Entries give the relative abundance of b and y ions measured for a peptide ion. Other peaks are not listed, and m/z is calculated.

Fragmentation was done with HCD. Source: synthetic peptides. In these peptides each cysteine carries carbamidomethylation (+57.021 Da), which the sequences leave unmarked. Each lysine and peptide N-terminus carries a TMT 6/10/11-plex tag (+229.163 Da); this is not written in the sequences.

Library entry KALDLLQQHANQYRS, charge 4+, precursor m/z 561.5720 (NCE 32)
106.050; 3 <y1>
262.151; 3 <y2>
294.218; 7 <b1^2+>
329.736; 6 <b2^2+>
386.278; 6 <b3^2+>
425.214; 6 <y3>
438.210; 30 <y7^2+>
443.792; 86 <b4^2+>
500.334; 99 <b5^2+>
502.645; 26 <b9^3+>
526.324; 20 <b10^3+>
553.273; 13 <y4>
556.876; 100 <b6^2+>
564.338; 10 <b11^3+>
566.268; 2 <y9^2+>
587.428; 2 <b1>
607.025; 8 <b12^3+>
620.905; 87 <b7^2+>
667.316; 54 <y5>
679.352; 6 <y11^2+>
684.934; 67 <b8^2+>
736.866; 2 <y12^2+>
738.353; 80 <y6>
875.412; 32 <y7>
886.576; 2 <b4>
1003.470; 8 <y8>
1112.744; 3 <b6>
1131.529; 3 <y9>
1240.803; 2 <b7>

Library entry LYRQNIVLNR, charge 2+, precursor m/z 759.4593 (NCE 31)
175.119; 100 <y1>
289.162; 10 <y2>
343.254; 13 <b1>
402.246; 10 <y3>
452.764; 6 <b5^2+>
501.314; 10 <y4>
506.318; 10 <b2>
509.306; 8 <b6^2+>
558.840; 26 <b7^2+>
588.336; 7 <y9^2+>
614.398; 8 <y5>
615.382; 19 <b8^2+>
662.419; 15 <b3>
672.404; 39 <b9^2+>
728.441; 17 <y6>
856.500; 24 <y7>
1017.604; 8 <b6>
1116.673; 15 <b7>
1229.757; 11 <b8>
1343.800; 66 <b9>

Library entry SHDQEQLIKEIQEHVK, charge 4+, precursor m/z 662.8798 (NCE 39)
227.634; 6 <b2^2+>
285.148; 13 <b3^2+>
306.705; 30 <y3^2+>
317.202; 8 <b1>
349.177; 39 <b4^2+>
371.226; 4 <y4^2+>
376.276; 100 <y1>
413.698; 45 <b5^2+>
435.256; 2 <y5^2+>
454.261; 13 <b2>
475.344; 81 <y2>
477.728; 94 <b6^2+>
491.798; 5 <y6^2+>
513.296; 22 <b9^3+>
527.996; 3 <y9^3+>
534.270; 23 <b7^2+>
556.319; 25 <y7^2+>
569.288; 42 <b3>
590.812; 3 <b8^2+>
594.005; 3 <b11^3+>
612.403; 37 <y3>
636.691; 3 <b12^3+>
651.391; 2 <y12^3+>
694.077; 2 <y13^3+>
697.347; 8 <b4>
725.392; 5 <b14^3+>
734.948; 19 <y8^2+>
741.446; 16 <y4>
769.441; 12 <b9^2+>
791.490; 13 <y9^2+>
826.389; 12 <b5>
833.962; 21 <b10^2+>
848.032; 9 <y10^2+>
869.504; 11 <y5>
890.504; 10 <b11^2+>
912.061; 5 <y11^2+>
954.448; 6 <b6>
976.583; 3 <y12^2+>
982.588; 4 <y6>
1019.055; 12 <b13^2+>
1067.532; 5 <b7>
1111.631; 3 <y7>
1180.616; 2 <b8>

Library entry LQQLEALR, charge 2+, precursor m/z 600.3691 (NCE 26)
175.119; 98 <y1>
288.203; 5 <y2>
343.254; 43 <b1>
359.240; 83 <y3>
471.313; 19 <b2>
488.283; 7 <y4>
599.371; 26 <b3>
712.456; 23 <b4>
729.425; 16 <y6>
841.498; 100 <b5>
857.484; 53 <y7>
912.535; 65 <b6>
1025.619; 69 <b7>

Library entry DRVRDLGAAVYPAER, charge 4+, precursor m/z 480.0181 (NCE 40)
175.119; 33 <y1>
236.629; 21 <y4^2+>
251.153; 1 <b2^2+>
252.827; 1 <b4^3+>
291.170; 6 <b5^3+>
304.162; 6 <y2>
318.161; 2 <y5^2+>
345.197; 7 <b1>
347.872; 4 <b7^3+>
371.551; 8 <b8^3+>
375.199; 26 <y3>
378.738; 4 <b4^2+>
395.230; 7 <b9^3+>
436.251; 11 <b5^2+>
472.251; 100 <y4>
501.298; 2 <b2>
521.304; 14 <b7^2+>
556.822; 46 <b8^2+>
592.341; 53 <b9^2+>
635.315; 19 <y5>
641.875; 11 <b10^2+>
723.407; 1 <b11^2+>
734.383; 2 <y6>
1112.637; 1 <b8>

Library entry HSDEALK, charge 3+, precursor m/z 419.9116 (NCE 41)
184.118; 32 <b1^2+>
227.634; 10 <b2^2+>
285.148; 61 <b3^2+>
349.669; 9 <b4^2+>
367.229; 48 <b1>
376.276; 100 <y1>
454.261; 11 <b2>
489.360; 43 <y2>
560.397; 13 <y3>
569.288; 52 <b3>
698.331; 19 <b4>
769.368; 5 <b5>

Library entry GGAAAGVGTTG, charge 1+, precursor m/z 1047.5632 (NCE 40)
177.087; 4 <y2>
287.192; 16 <b1>
344.213; 37 <b2>
415.250; 100 <b3>
486.287; 97 <b4>
557.324; 60 <b5>
614.346; 75 <b6>
713.414; 10 <b7>
770.436; 8 <b8>
871.484; 2 <b9>

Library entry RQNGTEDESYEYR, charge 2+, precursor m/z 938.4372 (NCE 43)
175.119; 72 <y1>
338.182; 100 <y2>
386.271; 27 <b1>
458.246; 5 <b6^2+>
514.330; 6 <b2>
515.759; 43 <b7^2+>
580.281; 25 <b8^2+>
623.797; 20 <b9^2+>
628.373; 6 <b3>
630.288; 5 <y4>
705.328; 6 <b10^2+>
717.320; 22 <y5>
769.850; 8 <b11^2+>
846.363; 45 <y6>
851.381; 6 <b12^2+>
915.485; 7 <b6>
961.390; 6 <y7>
1030.511; 31 <b7>

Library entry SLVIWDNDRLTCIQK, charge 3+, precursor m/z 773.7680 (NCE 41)
317.202; 54 <b1>
376.276; 44 <y1>
430.286; 80 <b2>
504.334; 37 <y2>
529.355; 100 <b3>
574.345; 32 <y7^2+>
617.418; 15 <y3>
631.858; 3 <y8^2+>
642.439; 59 <b4>
664.862; 6 <b9^2+>
688.880; 38 <y9^2+>
746.393; 4 <y10^2+>
777.449; 18 <y4>
828.518; 8 <b5>
839.433; 7 <y11^2+>
851.943; 3 <b12^2+>
878.497; 20 <y5>
895.975; 9 <y12^2+>
943.545; 23 <b6>
945.509; 6 <y13^2+>
972.514; 5 <b14^2+>
991.581; 17 <y6>
1002.051; 3 <y14^2+>
1057.588; 3 <b7>
1172.615; 7 <b8>
1376.752; 2 <y9>
1491.779; 2 <y10>
1677.858; 3 <y11>
1790.942; 2 <y12>

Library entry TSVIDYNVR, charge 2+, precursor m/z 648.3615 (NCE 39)
175.119; 44 <y1>
274.187; 7 <y2>
331.218; 16 <b1>
388.230; 5 <y3>
390.206; 2 <y6^2+>
418.250; 20 <b2>
517.318; 35 <b3>
551.294; 100 <y4>
630.402; 18 <b4>
666.321; 7 <y5>
745.429; 78 <b5>
779.405; 6 <y6>
878.473; 5 <y7>
908.493; 10 <b6>
965.505; 9 <y8>
1022.536; 11 <b7>

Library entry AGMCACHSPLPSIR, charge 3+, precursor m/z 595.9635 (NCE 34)
175.119; 24 <y1>
288.203; 2 <y2>
301.207; 4 <b1>
341.716; 2 <y6^2+>
358.229; 2 <b2>
375.235; 2 <y3>
453.761; 6 <y8^2+>
472.288; 24 <y4>
489.269; 11 <b3>
509.217; 27 <b7^2+>
533.777; 3 <y9^2+>
552.733; 33 <b8^2+>
569.295; 2 <y10^2+>
585.372; 6 <y5>
601.259; 6 <b9^2+>
649.300; 20 <b4>
657.801; 7 <b10^2+>
682.425; 100 <y6>
720.337; 29 <b5>
769.457; 46 <y7>
880.368; 39 <b6>
906.516; 10 <y8>
1066.546; 2 <y9>